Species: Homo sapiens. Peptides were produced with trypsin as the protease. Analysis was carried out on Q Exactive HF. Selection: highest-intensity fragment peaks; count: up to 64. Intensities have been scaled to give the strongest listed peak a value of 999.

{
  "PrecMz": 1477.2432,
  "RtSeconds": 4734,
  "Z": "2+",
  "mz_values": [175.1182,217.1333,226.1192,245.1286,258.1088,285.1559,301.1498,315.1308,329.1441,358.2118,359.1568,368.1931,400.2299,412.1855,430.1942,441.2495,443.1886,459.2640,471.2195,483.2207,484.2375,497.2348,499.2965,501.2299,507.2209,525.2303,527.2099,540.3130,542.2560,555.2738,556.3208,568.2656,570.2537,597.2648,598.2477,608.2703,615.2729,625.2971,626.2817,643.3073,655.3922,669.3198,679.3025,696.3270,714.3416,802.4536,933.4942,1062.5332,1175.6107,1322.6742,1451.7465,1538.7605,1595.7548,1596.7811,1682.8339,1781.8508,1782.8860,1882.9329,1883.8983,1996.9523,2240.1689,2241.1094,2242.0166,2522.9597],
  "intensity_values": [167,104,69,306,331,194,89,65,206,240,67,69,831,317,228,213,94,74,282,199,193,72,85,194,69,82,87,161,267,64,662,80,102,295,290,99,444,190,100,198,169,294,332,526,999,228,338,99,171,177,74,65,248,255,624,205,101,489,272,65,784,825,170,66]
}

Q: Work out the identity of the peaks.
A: y1+ = 175.1182, internal PF-CO = 217.1333, b3-H2O+ = 226.1192, internal PF = 245.1286, internal AGE = 258.1088, internal ANV = 285.1559, b4+ = 301.1498, internal EAN = 315.1308, internal AGEA = 329.1441, internal PFI = 358.2118, internal TAGE = 359.1568, y4+ = 400.2299, b5-H2O+ = 412.1855, b5+ = 430.1942, b6-H2O+ = 483.2207, y5+ = 499.2965, b6+ = 501.2299, y6+ = 556.3208, b7-H2O+ = 597.2648, b7-NH3+ = 598.2477, b7+ = 615.2729, y7+ = 655.3922, b8-H2O+ = 696.3270, b8+ = 714.3416, y8+ = 802.4536, y9+ = 933.4942, y10+ = 1062.5332, y11+ = 1175.6107, y12+ = 1322.6742, y13+ = 1451.7465, y14+ = 1538.7605, y16+ = 1682.8339, y18+ = 1882.9329, y21+ = 2240.1689

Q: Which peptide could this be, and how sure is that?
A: ATAGEANVPFITVSGSEFLEMFVGVGPAR 0.99

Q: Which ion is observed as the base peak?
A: The m/z 714.3416 peak is b8+, meaning the first 8 residues (ATAGEANV), charge 1+.

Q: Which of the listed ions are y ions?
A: y1, y4, y5, y6, y7, y8, y9, y10, y11, y12, y13, y14, y16, y18 and y21.

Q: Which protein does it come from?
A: Mitochondrial inner membrane m-AAA protease component AFG3L2 (AFG3L2, Q9Y4W6), residues 360 to 388.

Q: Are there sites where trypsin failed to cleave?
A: None present.